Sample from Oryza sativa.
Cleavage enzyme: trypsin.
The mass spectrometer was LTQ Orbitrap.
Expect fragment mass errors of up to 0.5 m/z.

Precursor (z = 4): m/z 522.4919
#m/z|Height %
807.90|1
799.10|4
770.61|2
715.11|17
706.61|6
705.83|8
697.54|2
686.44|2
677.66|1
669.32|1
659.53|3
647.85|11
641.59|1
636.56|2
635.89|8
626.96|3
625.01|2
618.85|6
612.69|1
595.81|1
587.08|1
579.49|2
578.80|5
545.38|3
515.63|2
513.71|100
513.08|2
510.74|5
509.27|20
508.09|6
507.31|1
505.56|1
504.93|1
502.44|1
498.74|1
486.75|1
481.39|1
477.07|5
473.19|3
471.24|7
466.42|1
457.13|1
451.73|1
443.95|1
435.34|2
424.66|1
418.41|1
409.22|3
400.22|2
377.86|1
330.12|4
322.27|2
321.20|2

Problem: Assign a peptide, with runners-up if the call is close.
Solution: {"KSPC(cam)GEGTNTWDRFEFR": "99%"}

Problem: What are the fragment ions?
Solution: 330.12 [b6²⁺]; 409.22 [b8²⁺]; 435.34 [y6²⁺]; 473.19 [b4]; 578.80 [y8²⁺]; 635.89 [y9²⁺]; 647.85 [y16-H2O³⁺]; 705.83 [y11-H2O²⁺]; 715.11 [y11²⁺]

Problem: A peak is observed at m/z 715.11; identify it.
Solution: The ion y11²⁺ accounts for m/z 715.11: the last 11 residues (GTNTWDRFEFR), charge 2+.

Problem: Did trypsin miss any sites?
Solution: The chain stayed uncut after K1 and R13, which makes 2.

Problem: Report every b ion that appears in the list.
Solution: b4, b6 and b8.